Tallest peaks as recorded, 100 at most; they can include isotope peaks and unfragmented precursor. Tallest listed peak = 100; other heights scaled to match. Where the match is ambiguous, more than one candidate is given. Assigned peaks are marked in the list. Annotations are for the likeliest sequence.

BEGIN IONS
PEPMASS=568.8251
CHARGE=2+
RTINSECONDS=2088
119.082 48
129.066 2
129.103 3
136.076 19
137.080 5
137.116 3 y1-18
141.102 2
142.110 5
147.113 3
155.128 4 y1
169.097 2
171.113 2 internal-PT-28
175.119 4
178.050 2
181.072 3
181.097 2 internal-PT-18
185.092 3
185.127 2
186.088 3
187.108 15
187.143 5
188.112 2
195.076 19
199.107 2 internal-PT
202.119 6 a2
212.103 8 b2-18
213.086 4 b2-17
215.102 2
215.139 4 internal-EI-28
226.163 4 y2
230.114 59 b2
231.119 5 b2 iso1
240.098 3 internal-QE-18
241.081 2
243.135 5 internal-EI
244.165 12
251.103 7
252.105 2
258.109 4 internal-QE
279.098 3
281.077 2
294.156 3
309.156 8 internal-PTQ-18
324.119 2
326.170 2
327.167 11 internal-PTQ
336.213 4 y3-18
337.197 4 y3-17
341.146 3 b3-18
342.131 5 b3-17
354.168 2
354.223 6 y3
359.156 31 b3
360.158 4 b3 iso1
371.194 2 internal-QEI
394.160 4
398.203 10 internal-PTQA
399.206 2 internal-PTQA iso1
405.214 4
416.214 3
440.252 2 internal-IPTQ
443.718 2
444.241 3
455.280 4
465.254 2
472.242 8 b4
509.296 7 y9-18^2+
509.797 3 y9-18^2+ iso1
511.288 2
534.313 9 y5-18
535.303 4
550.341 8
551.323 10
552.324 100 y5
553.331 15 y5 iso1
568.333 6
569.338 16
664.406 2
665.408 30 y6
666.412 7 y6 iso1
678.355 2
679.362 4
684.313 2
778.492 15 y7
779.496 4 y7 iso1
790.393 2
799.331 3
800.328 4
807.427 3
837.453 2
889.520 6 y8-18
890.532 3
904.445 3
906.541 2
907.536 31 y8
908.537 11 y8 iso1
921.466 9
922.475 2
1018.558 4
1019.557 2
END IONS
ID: TQEIIPTQAK[Label:13C(6)15N(2)]
Probability correct: 0.99
Close rivals: none found
Modified residues: a heavy SILAC label on K10 | Chemical formula: C43[13C]6H85N11[15N]2O17 | Theoretical neutral mass: 1135.6328 Da | Bonds covered: 7 of 9 | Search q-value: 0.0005 | Source protein: Conserved oligomeric Golgi complex subunit 1 (COG1, Q8WTW3) | Observed mass: 1135.636 Da | Order not shown by the fragments: T1-Q2, P6-T7

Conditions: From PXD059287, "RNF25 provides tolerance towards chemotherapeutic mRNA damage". Sampled organism(s): Homo sapiens. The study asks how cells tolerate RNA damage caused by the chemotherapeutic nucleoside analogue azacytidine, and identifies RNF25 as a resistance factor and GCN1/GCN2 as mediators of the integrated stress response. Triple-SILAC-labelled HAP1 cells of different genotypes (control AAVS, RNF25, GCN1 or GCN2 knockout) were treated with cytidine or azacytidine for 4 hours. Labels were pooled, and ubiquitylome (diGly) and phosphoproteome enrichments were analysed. The sample: strain: HAP1; material: cells; dose: 5 µM; time: 4 hours; extract: diGly (ubiquitin remnant) peptide enrichment. For digestion, trypsin was used. Instrument: Q Exactive Plus; fragmentation: HCD.